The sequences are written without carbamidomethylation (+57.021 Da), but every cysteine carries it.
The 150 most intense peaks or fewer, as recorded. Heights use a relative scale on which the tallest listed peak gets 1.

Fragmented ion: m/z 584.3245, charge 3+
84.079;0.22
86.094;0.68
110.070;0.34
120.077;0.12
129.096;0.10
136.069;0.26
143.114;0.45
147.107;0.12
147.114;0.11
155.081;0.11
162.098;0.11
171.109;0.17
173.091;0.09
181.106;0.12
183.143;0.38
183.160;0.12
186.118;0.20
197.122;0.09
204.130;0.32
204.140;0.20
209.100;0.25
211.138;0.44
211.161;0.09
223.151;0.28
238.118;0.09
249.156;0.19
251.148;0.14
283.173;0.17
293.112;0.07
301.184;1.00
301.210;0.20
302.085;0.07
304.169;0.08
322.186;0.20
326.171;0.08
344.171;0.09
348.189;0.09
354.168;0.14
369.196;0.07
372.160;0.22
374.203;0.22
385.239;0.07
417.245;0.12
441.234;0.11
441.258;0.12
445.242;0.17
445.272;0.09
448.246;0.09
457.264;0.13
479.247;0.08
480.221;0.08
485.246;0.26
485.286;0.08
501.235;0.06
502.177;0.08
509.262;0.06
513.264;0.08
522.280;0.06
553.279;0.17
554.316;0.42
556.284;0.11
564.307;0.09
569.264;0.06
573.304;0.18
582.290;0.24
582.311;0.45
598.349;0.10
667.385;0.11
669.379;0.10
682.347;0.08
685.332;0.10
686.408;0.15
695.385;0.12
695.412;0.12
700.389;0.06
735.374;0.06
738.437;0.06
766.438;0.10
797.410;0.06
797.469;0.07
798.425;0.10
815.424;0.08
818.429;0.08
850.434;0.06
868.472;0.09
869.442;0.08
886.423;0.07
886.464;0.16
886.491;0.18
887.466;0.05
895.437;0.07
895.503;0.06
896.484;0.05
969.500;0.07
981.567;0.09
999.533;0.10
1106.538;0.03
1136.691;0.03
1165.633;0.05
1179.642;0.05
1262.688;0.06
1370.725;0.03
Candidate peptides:
* GLPLYAHIAELNGTPGK (0.90)
PTMs: none; Intensity explained: 19%; Bond coverage: 7 of 16; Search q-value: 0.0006; Protein: Enolase (eno, A6TD53); Organism: Klebsiella pneumoniae; Measured neutral mass: 1749.952 Da
Assignments: L/I immonium 86.094, H immonium 110.070, y1 147.114, y3 301.184, y6 573.304, y8-H2O 797.410, y8 815.424, y9-NH3 869.442, y9 886.464, y9 iso1 887.466, y10 999.533, y13 1370.725

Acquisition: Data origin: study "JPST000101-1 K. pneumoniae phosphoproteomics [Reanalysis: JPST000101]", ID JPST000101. Species sampled: Klebsiella pneumoniae. The sample: extract: phosphopeptide enrichment. Peptides were generated by digestion with trypsin. Data were collected on TripleTOF 5600.